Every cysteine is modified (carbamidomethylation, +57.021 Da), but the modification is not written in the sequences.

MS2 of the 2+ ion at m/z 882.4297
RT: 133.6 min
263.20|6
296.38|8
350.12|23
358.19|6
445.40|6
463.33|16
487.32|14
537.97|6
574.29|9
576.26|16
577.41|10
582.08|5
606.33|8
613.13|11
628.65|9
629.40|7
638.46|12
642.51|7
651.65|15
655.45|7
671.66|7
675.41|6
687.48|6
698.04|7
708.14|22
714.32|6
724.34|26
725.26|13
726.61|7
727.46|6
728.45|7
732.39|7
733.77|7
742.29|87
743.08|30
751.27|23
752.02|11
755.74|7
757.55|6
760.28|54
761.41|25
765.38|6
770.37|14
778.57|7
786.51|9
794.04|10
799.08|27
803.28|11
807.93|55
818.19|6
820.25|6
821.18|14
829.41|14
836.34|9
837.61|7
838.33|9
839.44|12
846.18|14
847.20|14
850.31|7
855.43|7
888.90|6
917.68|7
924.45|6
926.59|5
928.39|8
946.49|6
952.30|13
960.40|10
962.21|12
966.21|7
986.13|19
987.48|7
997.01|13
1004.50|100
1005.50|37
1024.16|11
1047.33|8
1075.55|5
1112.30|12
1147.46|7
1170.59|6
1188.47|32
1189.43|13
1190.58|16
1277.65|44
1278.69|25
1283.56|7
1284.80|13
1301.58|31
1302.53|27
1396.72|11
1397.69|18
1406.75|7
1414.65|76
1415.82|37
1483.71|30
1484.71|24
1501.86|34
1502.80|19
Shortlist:
- DELESWSNNLLLSML [99%]
Modified residues: none; Calculated mass: 1762.8448 Da; Precursor error: +0.1 ppm; Cleavages seen: 10 of 14; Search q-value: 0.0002; Protein: Nuclear bridge Ish domain protein les1 (les1, O94559); Residues: 181-195; Species: Schizosaccharomyces pombe; Observed mass: 1762.845 Da; Stretches of unproven order: D1-L3, M14-L15
Labelled peaks: 263.20 [y2], 350.12 [y3], 358.19 [b3], 463.33 [y4], 574.29 [b5], 576.26 [y5], 732.39 [a6], 742.29 [b6-18], 760.28 [b6], 761.41 [b6+i], 847.20 [b7], 987.48 [y9-17], 1004.50 [y9], 1005.50 [y9+i], 1075.55 [b9], 1170.59 [b10-18], 1188.47 [b10], 1189.43 [b10+i], 1190.58 [y10], 1277.65 [y11], 1278.69 [y11+i], 1283.56 [b11-18], 1301.58 [b11], 1302.53 [b11+i], 1396.72 [b12-18], 1397.69 [b12-17], 1406.75 [y12], 1414.65 [b12], 1415.82 [b12+i], 1483.71 [b13-18], 1484.71 [b13-18+i]

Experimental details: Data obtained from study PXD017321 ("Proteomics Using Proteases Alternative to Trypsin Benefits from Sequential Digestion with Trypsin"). Sample species: Schizosaccharomyces pombe OY26. Sample details: strain: oy26; material: whole cell lysate; extract: in-gel digest with AspN. Enzyme used for proteolysis: Asp-N. Measured on LTQ Orbitrap Elite (CID). Expect fragment mass errors of up to 0.5 m/z.